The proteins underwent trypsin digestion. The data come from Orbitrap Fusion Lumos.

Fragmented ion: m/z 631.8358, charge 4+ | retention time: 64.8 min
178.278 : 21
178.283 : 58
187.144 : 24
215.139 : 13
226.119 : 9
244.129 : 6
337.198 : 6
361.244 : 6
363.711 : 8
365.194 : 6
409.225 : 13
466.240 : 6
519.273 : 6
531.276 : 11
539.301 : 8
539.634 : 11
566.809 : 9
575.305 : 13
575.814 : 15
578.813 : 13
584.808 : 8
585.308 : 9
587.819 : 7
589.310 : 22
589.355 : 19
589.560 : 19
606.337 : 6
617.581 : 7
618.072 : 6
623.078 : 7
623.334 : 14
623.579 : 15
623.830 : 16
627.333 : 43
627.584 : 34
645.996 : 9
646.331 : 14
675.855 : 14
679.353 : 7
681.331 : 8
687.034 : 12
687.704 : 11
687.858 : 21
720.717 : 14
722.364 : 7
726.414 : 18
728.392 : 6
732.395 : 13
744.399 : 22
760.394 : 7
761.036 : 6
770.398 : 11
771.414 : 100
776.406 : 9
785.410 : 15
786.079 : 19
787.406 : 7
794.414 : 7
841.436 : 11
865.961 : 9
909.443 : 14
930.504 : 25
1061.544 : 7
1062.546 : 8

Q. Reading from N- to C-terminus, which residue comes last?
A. K (lysine).

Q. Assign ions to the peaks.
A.
ion	m/z
y3 +LTK	361.244
y5 +VE	589.355
y6 +H	726.414
y6^2	363.711
y8 +GF	930.504
y9 +M	1061.544
y9^2	531.276
y10^2 +I	587.819
y11^2 +A	623.334
y12^2 +E	687.858
y13^2 +L	744.399
y14^3 +K	539.301
y15^2 +D	865.961
y19^3	687.034
y20^3 +T	720.717
y22^3 +GH	785.410
y22^4	589.310
y23^4 +L	617.581
b4	365.194
b5 +T	466.240
b8 +GGT	681.331
b9 +I	794.414
b10 +D	909.443
b11^2 +K	519.273
b12^2 +L	575.814
b14^2 +EA	675.855
b15^2 +I	732.395
b19^3	645.996
y10-H2O^2	578.813
b9-H2O	776.406
b12-H2O^2	566.809
a4	337.198
precursor-H2O^4	627.333
precursor-NH3^4	627.584
TI-CO internal	187.144
TI internal	215.139
DK internal	244.129
y14^3 iso1	539.634
y22^4 iso1	589.560
y11^2 iso1	623.830
b19^3 iso1	646.331
y9 iso1	1062.546

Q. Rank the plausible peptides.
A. GLGHTGGTIDKLEAIMGFHVELTK
Estimated probability: 99%
Not ruled out: -